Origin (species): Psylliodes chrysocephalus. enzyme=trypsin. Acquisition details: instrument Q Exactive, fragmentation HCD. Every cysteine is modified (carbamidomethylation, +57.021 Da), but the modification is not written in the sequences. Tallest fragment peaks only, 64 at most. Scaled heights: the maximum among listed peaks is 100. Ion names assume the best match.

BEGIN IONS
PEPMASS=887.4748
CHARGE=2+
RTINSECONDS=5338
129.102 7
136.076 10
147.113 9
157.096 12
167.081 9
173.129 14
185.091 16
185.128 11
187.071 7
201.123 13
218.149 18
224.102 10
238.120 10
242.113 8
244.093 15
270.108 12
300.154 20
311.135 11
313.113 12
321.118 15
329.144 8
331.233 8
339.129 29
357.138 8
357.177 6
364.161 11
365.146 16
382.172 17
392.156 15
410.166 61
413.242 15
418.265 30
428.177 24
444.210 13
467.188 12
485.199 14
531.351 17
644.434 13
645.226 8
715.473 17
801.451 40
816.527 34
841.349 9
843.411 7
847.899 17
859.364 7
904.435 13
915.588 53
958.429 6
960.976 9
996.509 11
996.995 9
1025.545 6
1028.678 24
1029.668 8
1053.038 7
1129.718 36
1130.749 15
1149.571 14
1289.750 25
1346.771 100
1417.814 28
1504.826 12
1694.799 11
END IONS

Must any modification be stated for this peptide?
Modifications to report: none.

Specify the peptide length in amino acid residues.
The peptide is 18 residues long.

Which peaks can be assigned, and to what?
- 147.113: y1
- 218.149: y2
- 331.233: y3
- 418.265: y4
- 531.351: y5
- 644.434: y6
- 715.473: y7
- 816.527: y8
- 915.588: y9
- 1028.678: y10
- 1129.718: y11
- 1289.750: y12
- 1346.771: y13
- 1417.814: y14
- 1504.826: y15
- 801.451: y16(2+)
- 270.108: b3
- 357.138: b4
- 428.177: b5
- 485.199: b6
- 645.226: b7
- 859.364: b9
- 958.429: b10
- 129.102: y1-H2O
- 201.123: y2-NH3
- 339.129: b4-H2O
- 410.166: b5-H2O
- 467.188: b6-H2O
- 841.349: b9-H2O
- 242.113: a3
- 329.144: a4
- 157.096: int PS-CO
- 167.081: int PS-H2O
- 185.091: int PS
- 185.128: int AL

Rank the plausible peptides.
DGPSAGCTIVTALLSLAK
Confidence in the match: almost certain

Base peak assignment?
What appears at m/z 1346.771 is y13, namely the last 13 residues (GCTIVTALLSLAK), charge 1+.

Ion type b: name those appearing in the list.
b3, b4, b5, b6, b7, b9 and b10.

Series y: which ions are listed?
y1, y2, y3, y4, y5, y6, y7, y8, y9, y10, y11, y12, y13, y14, y15 and y16.